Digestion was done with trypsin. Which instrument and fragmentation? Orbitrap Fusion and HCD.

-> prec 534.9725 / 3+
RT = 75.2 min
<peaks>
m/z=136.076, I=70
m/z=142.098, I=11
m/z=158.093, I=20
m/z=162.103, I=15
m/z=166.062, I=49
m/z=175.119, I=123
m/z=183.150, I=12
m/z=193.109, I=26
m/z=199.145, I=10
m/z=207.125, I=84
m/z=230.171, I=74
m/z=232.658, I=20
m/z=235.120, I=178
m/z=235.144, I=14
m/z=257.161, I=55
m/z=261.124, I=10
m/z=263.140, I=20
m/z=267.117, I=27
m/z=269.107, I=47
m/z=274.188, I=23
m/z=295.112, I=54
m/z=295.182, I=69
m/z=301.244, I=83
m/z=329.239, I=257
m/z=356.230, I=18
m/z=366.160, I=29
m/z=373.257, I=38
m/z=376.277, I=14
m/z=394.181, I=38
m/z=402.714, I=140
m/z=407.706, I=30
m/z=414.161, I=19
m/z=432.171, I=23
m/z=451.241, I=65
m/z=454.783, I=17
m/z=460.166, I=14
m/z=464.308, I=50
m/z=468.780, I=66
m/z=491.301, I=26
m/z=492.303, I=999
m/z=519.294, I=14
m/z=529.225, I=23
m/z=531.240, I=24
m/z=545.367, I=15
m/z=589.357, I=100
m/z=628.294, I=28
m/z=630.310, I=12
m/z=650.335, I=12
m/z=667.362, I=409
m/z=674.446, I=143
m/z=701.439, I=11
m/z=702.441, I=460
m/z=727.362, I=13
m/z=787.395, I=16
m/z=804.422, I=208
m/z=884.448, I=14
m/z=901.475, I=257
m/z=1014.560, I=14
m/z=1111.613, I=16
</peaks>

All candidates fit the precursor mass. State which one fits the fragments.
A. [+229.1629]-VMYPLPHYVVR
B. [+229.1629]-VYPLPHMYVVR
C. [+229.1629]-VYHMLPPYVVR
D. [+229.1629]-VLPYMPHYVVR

B - [+229.1629]-VYPLPHMYVVR. b and y ions that find a matching peak: 4 for A, 15 for B, 6 for C and 7 for D.

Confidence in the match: 99%
Fragment annotation: b2 (492.303), b4 (702.441), y5 (667.362), b1 (329.239), y7 (901.475), y6 (804.422), internal PH (235.120), a4 (674.446), y6^2 (402.714), y1 (175.119), b3 (589.357), internal PH-28 (207.125), a1 (301.244), cleaved tag (230.171), immonium Y (136.076), b6^2 (468.780), y7^2 (451.241), y2-17 (257.161), internal MY (295.112), a2 (464.308), internal HM (269.107), internal MYV (394.181), y3 (373.257), internal PHM (366.160), internal PHMYV (628.294), internal MY-28 (267.117), internal HMYV (531.240), internal PHMY (529.225), y2 (274.188), internal HMY (432.171), y1-17 (158.093), internal YV (263.140), y3-17 (356.230), y6-17 (787.395), y9 (1111.613), y8 (1014.560), y4-17 (519.294), internal YV-28 (235.144), y7-17 (884.448), internal PHMYVV (727.362), y5-17 (650.335), internal VV (199.145), internal YP (261.124)